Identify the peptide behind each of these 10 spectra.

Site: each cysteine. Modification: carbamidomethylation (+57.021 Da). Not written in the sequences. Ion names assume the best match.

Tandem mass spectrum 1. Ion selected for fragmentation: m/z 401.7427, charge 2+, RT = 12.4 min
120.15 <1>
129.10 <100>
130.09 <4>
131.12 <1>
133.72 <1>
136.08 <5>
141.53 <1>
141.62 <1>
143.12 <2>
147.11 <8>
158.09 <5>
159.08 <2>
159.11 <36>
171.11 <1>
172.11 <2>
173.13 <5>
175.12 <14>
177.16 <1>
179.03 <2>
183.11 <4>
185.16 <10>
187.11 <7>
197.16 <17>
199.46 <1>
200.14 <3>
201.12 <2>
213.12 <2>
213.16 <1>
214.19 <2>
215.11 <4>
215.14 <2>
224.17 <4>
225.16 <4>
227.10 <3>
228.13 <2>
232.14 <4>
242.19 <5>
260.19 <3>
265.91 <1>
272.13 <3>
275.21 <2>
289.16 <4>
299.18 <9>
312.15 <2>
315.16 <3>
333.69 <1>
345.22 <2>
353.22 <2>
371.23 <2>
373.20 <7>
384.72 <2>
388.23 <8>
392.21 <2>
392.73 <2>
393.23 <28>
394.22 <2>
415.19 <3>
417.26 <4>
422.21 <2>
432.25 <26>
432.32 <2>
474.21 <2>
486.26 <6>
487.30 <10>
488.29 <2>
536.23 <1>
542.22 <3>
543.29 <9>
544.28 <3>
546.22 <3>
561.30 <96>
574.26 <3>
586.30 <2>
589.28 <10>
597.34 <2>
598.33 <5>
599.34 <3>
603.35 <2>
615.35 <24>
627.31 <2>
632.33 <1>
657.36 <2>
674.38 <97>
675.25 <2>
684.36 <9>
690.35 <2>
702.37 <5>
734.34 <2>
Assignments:
175.12 y1
232.14 y2
345.22 y3
432.25 y4
561.30 y5
674.38 y6
242.19 b2
371.23 b3
158.09 y1-NH3
215.11 y2-NH3
543.29 y5-H2O
657.36 y6-NH3
224.17 b2-H2O
225.16 b2-NH3
353.22 b3-H2O
214.19 a2
392.73 prec-H2O++
393.23 prec-NH3++
143.12 LG-CO internal
171.11 LG internal
173.13 SL-CO internal
183.11 SL-H2O internal
201.12 SL internal
Rank 1: KLESLGR
ID confidence: 99%
Chemical formula: C34H63N11O11
Theoretical neutral mass: 801.4709 Da
Neutral mass: 801.471 Da

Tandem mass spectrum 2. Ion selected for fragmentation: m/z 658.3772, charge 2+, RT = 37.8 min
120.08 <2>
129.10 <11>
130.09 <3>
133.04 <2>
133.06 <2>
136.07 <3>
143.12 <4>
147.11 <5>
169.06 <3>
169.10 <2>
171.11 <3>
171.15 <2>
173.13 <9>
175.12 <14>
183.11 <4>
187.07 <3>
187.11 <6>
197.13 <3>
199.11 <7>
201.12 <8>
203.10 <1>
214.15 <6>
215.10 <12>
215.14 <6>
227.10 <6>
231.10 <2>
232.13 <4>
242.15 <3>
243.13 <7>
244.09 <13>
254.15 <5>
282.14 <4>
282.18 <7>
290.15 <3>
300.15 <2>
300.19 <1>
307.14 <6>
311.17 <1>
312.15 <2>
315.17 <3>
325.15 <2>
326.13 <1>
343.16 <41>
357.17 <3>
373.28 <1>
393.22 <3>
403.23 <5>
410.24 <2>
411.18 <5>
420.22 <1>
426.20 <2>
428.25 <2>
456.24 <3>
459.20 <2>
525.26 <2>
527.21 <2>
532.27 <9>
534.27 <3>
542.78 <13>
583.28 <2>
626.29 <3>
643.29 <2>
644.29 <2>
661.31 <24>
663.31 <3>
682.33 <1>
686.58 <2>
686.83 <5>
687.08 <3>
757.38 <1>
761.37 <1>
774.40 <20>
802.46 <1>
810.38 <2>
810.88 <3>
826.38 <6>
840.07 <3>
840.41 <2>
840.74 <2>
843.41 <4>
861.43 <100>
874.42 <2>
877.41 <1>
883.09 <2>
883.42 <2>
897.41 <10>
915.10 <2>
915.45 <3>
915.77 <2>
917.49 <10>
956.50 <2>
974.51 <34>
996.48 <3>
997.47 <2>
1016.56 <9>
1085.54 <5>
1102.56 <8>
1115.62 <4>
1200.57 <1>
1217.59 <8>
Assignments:
147.11 y1
373.28 y3
802.46 y7
917.49 y8
1016.56 y9
1115.62 y10
201.12 b2
300.19 b3
129.10 y1-H2O
130.09 y1-NH3
183.11 b2-H2O
282.18 b3-H2O
173.13 a2
Rank 1: VTVVDDQSVILK
ID confidence: 90%
Chemical formula: C58H102N14O20
Theoretical neutral mass: 1314.7395 Da
Neutral mass: 1314.740 Da

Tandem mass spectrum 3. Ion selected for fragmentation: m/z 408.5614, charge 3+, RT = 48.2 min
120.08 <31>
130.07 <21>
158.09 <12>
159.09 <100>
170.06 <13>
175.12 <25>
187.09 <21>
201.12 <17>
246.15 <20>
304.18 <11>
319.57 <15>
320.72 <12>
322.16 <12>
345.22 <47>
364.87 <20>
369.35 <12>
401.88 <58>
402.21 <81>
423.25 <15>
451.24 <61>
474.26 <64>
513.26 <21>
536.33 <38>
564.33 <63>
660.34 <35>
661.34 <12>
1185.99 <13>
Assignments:
175.12 y1
246.15 y2
345.22 y3
474.26 y4
660.34 y5
304.18 b2
451.24 b3
564.33 b4
158.09 y1-NH3
322.16 y5-NH3++
423.25 a3
536.33 a4
120.08 imm(F)
159.09 imm(W)
Rank 1: RFFIWEVAR
ID confidence: 99%
Chemical formula: C60H86N16O12
Theoretical neutral mass: 1222.6611 Da
Neutral mass: 1222.662 Da

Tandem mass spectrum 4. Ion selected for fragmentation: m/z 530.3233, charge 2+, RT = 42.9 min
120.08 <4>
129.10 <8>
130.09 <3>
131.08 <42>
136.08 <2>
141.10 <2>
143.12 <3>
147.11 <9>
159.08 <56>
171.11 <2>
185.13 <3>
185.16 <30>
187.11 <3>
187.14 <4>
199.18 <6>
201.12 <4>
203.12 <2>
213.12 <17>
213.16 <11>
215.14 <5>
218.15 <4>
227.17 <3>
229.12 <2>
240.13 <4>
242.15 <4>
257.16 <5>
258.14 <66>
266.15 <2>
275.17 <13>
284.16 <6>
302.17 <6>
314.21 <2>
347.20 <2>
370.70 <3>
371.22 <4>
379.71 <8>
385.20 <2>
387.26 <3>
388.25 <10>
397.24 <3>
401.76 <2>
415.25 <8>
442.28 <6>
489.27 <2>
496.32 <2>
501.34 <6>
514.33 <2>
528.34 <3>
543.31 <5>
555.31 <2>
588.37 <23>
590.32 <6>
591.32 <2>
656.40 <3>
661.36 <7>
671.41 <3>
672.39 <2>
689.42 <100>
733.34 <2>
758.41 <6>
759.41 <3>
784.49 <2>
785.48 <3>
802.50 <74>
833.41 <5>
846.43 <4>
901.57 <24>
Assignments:
147.11 y1
275.17 y2
388.25 y3
501.34 y4
588.37 y5
689.42 y6
802.50 y7
401.76 y7++
901.57 y8
159.08 b2
258.14 b3
672.39 b7
785.48 b8
129.10 y1-H2O
130.09 y1-NH3
257.16 y2-H2O
671.41 y6-H2O
784.49 y7-H2O
442.28 y8-H2O++
240.13 b3-H2O
131.08 a2
143.12 AV-CO internal
171.11 AV internal
185.16 VI-CO internal
187.14 IT-CO internal
199.18 LL-CO internal
201.12 SL internal
213.16 VI internal
215.14 IT internal
227.17 LL internal
242.15 LQ internal
284.16 ITS-H2O internal
302.17 ITS internal
314.21 VIT internal
415.25 ITSL internal
Rank 1: SAVITSLLQK
ID confidence: 99%
Chemical formula: C47H86N12O15
Theoretical neutral mass: 1058.6336 Da
Neutral mass: 1058.632 Da

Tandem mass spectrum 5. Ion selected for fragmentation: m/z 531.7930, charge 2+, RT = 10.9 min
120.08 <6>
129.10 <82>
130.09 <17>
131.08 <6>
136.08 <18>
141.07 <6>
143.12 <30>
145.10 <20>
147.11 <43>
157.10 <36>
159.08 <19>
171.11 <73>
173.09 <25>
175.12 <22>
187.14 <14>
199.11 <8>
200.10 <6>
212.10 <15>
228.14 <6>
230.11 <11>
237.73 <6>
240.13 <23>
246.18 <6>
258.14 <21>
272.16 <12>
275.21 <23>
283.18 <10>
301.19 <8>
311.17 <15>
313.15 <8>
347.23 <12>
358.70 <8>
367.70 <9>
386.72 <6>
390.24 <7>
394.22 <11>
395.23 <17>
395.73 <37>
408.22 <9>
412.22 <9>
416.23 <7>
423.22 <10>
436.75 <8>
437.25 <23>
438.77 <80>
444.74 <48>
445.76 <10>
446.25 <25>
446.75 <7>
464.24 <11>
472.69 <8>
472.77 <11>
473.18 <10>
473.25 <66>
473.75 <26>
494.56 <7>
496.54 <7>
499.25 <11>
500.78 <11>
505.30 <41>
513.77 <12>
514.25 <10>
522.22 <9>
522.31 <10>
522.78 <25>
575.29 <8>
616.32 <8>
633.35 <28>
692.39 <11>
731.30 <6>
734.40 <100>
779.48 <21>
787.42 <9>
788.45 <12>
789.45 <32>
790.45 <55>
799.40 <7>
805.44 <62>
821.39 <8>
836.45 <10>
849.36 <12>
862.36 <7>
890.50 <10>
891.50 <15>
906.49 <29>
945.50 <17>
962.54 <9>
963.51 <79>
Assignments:
147.11 y1
246.18 y2
347.23 y3
505.30 y5
633.35 y6
734.40 y7
367.70 y7++
805.44 y8
906.49 y9
963.51 y10
157.10 b2
258.14 b3
130.09 y1-NH3
616.32 y6-NH3
358.70 y7-H2O++
787.42 y8-H2O
394.22 y8-H2O++
444.74 y9-H2O++
945.50 y10-H2O
473.25 y10-H2O++
473.75 y10-NH3++
240.13 b3-H2O
311.17 b4-H2O
412.22 b5-H2O
799.40 b9-H2O
129.10 a2
522.78 prec-H2O++
131.08 GT-CO internal
141.07 GT-H2O internal
145.10 TA-CO internal
159.08 GT internal
173.09 TA internal
212.10 TQ-H2O internal
230.11 TQ internal
Rank 1: VGTATQGTTVK
ID confidence: 99%
Chemical formula: C44H79N13O17
Theoretical neutral mass: 1061.5717 Da
Neutral mass: 1061.571 Da

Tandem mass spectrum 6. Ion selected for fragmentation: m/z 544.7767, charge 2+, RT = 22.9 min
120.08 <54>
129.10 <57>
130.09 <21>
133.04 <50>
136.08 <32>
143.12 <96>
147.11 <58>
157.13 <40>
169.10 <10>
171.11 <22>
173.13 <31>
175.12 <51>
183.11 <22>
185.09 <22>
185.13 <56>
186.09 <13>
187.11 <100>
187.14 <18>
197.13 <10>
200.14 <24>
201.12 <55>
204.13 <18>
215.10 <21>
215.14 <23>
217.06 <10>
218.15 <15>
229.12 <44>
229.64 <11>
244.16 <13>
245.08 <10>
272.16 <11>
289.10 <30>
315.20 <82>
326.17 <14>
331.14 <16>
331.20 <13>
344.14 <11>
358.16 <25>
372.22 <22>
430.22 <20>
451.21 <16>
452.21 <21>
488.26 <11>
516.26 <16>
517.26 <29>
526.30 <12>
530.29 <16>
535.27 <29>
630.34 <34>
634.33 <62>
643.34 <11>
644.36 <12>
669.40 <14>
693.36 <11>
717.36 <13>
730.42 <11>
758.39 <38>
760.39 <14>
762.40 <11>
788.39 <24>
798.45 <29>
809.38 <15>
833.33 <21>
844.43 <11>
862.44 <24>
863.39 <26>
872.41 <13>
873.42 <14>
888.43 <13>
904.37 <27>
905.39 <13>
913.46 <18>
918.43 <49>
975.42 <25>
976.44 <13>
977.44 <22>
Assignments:
147.11 y1
218.15 y2
315.20 y3
430.22 y4
517.26 y5
630.34 y6
918.43 y8
516.26 y9++
171.11 b2
331.14 b3
129.10 y1-H2O
130.09 y1-NH3
200.14 y2-H2O
201.12 y2-NH3
451.21 y8-NH3++
143.12 a2
133.04 imm(C(cam))
Rank 1: GICQLSDPAK
ID confidence: 90%
Chemical formula: C45H77N13O16S
Theoretical neutral mass: 1087.5332 Da
Neutral mass: 1087.539 Da

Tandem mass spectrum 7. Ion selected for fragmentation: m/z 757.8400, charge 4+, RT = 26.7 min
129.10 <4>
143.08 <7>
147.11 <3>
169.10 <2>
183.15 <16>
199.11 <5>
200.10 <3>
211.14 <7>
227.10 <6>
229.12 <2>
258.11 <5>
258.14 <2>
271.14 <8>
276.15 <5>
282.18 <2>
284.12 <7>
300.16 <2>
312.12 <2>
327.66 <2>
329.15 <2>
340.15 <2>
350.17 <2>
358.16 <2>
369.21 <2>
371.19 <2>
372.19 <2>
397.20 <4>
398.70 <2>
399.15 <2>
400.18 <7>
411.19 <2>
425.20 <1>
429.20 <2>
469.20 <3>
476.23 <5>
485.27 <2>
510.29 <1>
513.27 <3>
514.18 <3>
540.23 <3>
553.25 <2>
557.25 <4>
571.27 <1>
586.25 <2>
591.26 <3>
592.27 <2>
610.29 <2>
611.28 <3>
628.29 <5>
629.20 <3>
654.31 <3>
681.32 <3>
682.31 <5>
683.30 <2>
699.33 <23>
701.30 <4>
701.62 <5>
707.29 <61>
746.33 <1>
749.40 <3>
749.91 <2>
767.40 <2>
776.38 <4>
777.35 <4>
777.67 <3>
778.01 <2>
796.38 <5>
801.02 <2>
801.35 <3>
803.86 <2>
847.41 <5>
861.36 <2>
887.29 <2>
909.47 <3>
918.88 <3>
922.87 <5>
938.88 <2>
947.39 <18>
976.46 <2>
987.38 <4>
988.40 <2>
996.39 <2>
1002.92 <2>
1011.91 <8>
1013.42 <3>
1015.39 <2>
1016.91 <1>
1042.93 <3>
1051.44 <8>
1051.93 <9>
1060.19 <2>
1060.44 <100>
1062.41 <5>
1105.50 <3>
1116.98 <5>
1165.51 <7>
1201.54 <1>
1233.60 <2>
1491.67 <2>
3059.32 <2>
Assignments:
147.11 y1
276.15 y2
476.23 y4
591.26 y5
776.38 y7
847.41 y8
976.46 y9
1105.50 y10
553.25 y10++
1233.60 y11
1491.67 y13
746.33 y13++
803.86 y14++
861.36 y15++
918.88 y16++
947.39 y17++
1011.91 y18++
1060.44 y19++
707.29 y19+++
1116.98 y20++
1165.51 y21++
777.35 y21+++
801.02 y22+++
143.08 b2
271.14 b3
400.18 b4
513.27 b5
628.29 b6
699.33 b7
796.38 b8
909.47 b9
129.10 y1-H2O
258.14 y2-H2O
938.88 y17-NH3++
1002.92 y18-H2O++
1051.44 y19-H2O++
1051.93 y19-NH3++
610.29 b6-H2O
681.32 b7-H2O
682.31 b7-NH3
372.19 a4
485.27 a5
169.10 AP internal
183.15 PI-CO internal
199.11 PE-CO internal
200.10 AQ internal
211.14 PI internal
227.10 PE internal
229.12 LD internal
258.11 QE internal
282.18 API internal
284.12 DAP internal
300.16 LDA internal
329.15 AQE internal
340.15 ELD-H2O internal
358.16 ELD internal
371.19 QEL internal
397.20 LDAP internal
399.15 PEGD internal
514.18 PEGDD internal
629.20 PEGDDD internal
801.35 y22+++ M+1
Rank 1: AAQELDAPIPEGDDDEEKEEAGKDAEEK
ID confidence: 99%
Chemical formula: C124H194N32O56
Theoretical neutral mass: 3027.3316 Da
Neutral mass: 3027.331 Da

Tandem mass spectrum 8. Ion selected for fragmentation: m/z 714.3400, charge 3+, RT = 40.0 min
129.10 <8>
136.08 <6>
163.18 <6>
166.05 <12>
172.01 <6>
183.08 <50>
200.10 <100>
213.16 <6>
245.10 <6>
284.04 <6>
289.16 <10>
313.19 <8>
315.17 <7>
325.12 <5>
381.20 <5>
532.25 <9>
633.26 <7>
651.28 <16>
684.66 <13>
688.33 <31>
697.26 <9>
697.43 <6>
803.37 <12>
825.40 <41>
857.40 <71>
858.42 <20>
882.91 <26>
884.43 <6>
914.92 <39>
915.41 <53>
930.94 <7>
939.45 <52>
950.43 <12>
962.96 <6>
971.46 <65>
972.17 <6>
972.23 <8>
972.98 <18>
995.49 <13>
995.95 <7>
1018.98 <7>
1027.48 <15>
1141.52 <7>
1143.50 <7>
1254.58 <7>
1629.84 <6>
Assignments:
289.16 y2
532.25 y4
688.33 y6
803.37 y7
950.43 y8
857.40 y14++
914.92 y15++
971.46 y16++
200.10 b2
313.19 b3
825.40 y14-CH4SO++
882.91 y15-CH4SO++
939.45 y16-CH4SO++
962.96 y16-NH3++
183.08 b2-NH3
136.08 imm(Y)
915.41 y15++ M+1
Rank 1: AQIDYRPLSM(ox)FDGVNENR
ID confidence: 90%
Chemical formula: C91H141N27O31S
Theoretical neutral mass: 2140.0008 Da
Neutral mass: 2139.998 Da

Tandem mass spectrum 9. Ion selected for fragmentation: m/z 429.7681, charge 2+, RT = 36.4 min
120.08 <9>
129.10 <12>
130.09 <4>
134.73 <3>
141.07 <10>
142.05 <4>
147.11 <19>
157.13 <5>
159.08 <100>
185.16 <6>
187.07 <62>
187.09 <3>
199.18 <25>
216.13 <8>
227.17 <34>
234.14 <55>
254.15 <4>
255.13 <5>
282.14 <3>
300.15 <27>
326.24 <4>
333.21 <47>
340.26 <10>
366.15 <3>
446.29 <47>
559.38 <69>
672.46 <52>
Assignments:
147.11 y1
234.14 y2
333.21 y3
446.29 y4
559.38 y5
672.46 y6
187.07 b2
300.15 b3
129.10 y1-H2O
130.09 y1-NH3
216.13 y2-H2O
282.14 b3-H2O
159.08 a2
199.18 LL-CO internal
227.17 LL internal
326.24 LIV internal
340.26 LLI internal
Rank 1: DALLIVSK
ID confidence: 99%
Chemical formula: C39H71N9O12
Theoretical neutral mass: 857.5222 Da
Neutral mass: 857.522 Da

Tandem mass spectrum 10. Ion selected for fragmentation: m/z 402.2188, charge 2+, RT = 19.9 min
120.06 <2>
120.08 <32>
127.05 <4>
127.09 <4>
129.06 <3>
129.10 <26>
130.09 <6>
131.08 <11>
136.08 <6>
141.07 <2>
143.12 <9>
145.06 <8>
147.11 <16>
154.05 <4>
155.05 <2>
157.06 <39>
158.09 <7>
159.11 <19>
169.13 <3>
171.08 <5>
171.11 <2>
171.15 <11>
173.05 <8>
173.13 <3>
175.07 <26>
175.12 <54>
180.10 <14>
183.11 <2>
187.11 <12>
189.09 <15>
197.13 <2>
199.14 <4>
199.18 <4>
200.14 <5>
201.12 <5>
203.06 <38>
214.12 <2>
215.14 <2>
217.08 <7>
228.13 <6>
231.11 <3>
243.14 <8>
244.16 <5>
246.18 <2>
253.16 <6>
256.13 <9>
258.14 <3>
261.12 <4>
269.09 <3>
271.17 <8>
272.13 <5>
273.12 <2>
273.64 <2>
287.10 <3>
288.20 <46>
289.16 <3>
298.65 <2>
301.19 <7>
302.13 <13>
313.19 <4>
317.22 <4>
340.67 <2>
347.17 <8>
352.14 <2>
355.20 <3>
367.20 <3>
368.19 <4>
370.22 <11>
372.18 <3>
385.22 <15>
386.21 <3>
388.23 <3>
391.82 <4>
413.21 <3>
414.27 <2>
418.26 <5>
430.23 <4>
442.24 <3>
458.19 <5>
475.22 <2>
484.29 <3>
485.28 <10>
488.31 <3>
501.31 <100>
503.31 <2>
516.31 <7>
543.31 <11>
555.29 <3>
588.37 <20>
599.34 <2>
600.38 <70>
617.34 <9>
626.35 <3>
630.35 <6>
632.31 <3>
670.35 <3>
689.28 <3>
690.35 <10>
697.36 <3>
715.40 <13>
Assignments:
147.11 y1
244.16 y2
301.19 y3
430.23 y4
543.31 y5
690.35 y6
261.12 b2
129.10 y1-H2O
130.09 y1-NH3
626.35 y6-CH4SO
197.13 b2-CH4SO
370.22 prec-CH4SO++
Rank 1: LM(ox)IEGPK
ID confidence: 90%
Chemical formula: C35H62N8O11S
Theoretical neutral mass: 802.4259 Da
Neutral mass: 802.423 Da

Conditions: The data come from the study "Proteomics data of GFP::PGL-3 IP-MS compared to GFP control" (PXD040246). Sample species: Caenorhabditis elegans. Sample conditions: material: embryos; treatment: heat stress (26 °C); extract: GFP-Trap immunoprecipitation. Proteins were digested with trypsin. Data were collected with HCD fragmentation on Orbitrap Exploris 480.